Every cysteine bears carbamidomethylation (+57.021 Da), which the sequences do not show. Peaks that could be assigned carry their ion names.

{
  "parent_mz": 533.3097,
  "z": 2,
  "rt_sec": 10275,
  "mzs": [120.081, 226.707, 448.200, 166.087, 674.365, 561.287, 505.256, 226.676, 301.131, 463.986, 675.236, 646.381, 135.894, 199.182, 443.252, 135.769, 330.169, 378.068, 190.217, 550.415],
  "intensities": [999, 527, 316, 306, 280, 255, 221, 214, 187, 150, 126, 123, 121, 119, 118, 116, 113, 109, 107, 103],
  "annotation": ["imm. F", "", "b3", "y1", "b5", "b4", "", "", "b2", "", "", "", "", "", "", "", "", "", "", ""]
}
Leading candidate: YHFLILLF, probability 99%
PTMs: none; Chemical formula: C57H80N10O10; Calculated monoisotopic mass: 1064.6059 Da; Bond coverage: 5 of 7; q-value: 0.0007; From protein: FACT complex subunit SSRP1 (SSRP1, Q08945); Position in protein: 270-277; Organism: Homo sapiens; Cleavage: one end was not made by the enzyme; Order not fixed by the main ion series: Y1-H2

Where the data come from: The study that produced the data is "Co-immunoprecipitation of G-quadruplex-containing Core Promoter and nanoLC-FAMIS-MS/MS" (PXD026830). Sample: Homo sapiens. Experimental condition: strain: HEK293T; material: nuclear extract; extract: pull-down with biotinylated G4-containing core promoter DNA; treatment: TMPyP4; dose: 20 µM. The protein sample was treated with trypsin for digestion. Instrument and fragmentation method: Orbitrap Exploris 480, HCD.